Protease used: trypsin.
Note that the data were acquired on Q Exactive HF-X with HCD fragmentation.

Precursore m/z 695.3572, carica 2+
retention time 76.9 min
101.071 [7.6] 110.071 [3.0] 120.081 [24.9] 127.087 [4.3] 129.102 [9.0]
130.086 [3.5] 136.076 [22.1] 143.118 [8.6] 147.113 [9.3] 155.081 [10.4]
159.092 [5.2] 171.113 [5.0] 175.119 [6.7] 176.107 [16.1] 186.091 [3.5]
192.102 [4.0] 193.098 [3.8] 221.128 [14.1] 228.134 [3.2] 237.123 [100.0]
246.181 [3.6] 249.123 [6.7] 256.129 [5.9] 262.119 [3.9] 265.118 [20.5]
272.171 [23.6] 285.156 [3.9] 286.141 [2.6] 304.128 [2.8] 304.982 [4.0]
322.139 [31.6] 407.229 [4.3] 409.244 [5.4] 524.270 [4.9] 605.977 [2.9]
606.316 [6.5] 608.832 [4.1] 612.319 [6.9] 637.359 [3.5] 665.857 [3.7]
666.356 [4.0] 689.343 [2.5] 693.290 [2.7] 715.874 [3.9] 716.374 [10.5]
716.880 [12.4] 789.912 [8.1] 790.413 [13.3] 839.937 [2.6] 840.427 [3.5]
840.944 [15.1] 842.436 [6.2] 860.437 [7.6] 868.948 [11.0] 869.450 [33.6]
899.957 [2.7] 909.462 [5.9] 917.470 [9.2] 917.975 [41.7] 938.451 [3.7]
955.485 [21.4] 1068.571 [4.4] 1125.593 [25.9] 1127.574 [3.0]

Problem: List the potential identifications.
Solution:
1. TYGINFGLDYVK 99%

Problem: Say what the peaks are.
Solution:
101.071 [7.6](?) 110.071 [3.0](?) 120.081 [24.9](imm(F)) 127.087 [4.3](?) 129.102 [9.0](y1-H2O)
130.086 [3.5](y1-NH3) 136.076 [22.1](imm(Y)) 143.118 [8.6](internal GI-CO) 147.113 [9.3](y1) 155.081 [10.4](?)
159.092 [5.2](?) 171.113 [5.0](internal GI) 175.119 [6.7](?) 176.107 [16.1](?) 186.091 [3.5](?)
192.102 [4.0](?) 193.098 [3.8](?) 221.128 [14.1](?) 228.134 [3.2](internal IN) 237.123 [100.0](a2)
246.181 [3.6](y2) 249.123 [6.7](?) 256.129 [5.9](?) 262.119 [3.9](internal NF) 265.118 [20.5](b2)
272.171 [23.6](?) 285.156 [3.9](internal GIN) 286.141 [2.6](internal GLD) 304.128 [2.8](b3-H2O) 304.982 [4.0](?)
322.139 [31.6](b3) 407.229 [4.3](?) 409.244 [5.4](y3) 524.270 [4.9](y4) 605.977 [2.9](?)
606.316 [6.5](?) 608.832 [4.1](?) 612.319 [6.9](?) 637.359 [3.5](y5) 665.857 [3.7](?)
666.356 [4.0](?) 689.343 [2.5](?) 693.290 [2.7](?) 715.874 [3.9](?) 716.374 [10.5](?)
716.880 [12.4](?) 789.912 [8.1](?) 790.413 [13.3](?) 839.937 [2.6](?) 840.427 [3.5](?)
840.944 [15.1](?) 842.436 [6.2](?) 860.437 [7.6](?) 868.948 [11.0](?) 869.450 [33.6](?)
899.957 [2.7](?) 909.462 [5.9](?) 917.470 [9.2](?) 917.975 [41.7](?) 938.451 [3.7](y8-NH3)
955.485 [21.4](y8) 1068.571 [4.4](y9) 1125.593 [25.9](y10) 1127.574 [3.0](?)